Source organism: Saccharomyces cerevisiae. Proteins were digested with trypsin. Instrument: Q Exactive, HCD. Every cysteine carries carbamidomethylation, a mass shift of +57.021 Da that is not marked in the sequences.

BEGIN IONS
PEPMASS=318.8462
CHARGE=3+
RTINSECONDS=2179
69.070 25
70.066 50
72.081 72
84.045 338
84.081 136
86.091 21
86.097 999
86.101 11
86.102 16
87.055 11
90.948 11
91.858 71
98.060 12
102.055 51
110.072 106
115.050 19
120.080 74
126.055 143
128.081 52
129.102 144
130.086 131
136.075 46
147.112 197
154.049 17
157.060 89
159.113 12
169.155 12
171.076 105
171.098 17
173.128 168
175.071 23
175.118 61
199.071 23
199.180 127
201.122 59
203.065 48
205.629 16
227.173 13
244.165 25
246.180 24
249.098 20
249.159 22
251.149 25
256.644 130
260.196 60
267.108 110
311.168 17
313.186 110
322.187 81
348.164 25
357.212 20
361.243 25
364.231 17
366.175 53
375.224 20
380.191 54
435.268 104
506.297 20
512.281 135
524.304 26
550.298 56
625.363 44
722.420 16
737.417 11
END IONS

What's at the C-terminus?
K, that is, lysine.

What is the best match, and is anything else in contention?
{"ESLIHEVK": "99%"}

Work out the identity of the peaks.
y1 (147.11) | y2 (246.18) | y3 (375.22) | y4 (512.28) | y4²⁺ (256.64) | y5 (625.36) | y5²⁺ (313.19) | y1-H2O (129.10) | y1-NH3 (130.09) | y3-H2O (357.21) | b2-H2O (199.07) | a1 (102.06) | internal SL-CO (173.13) | internal LI-CO (199.18) | internal SL (201.12) | internal LI (227.17) | internal HE-H2O (249.10) | internal IH (251.15) | internal HE (267.11) | internal HEV-H2O (348.16) | internal LIH (364.23) | internal HEV (366.18) | internal IHE (380.19) | imm V (72.08) | imm E-H2O (84.05) | imm K-NH3 (84.08) | imm L/I (86.10) | imm H (110.07)

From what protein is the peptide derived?
Cysteine--tRNA ligase (YNL247W, P53852), residues 467 to 474.

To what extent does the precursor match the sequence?
Against the calculated m/z of 318.8467, the error is -1.5 ppm.

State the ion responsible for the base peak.
Assignment for m/z 86.097: imm L/I, i.e. the immonium ion of leucine or isoleucine.

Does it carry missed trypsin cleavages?
No, none.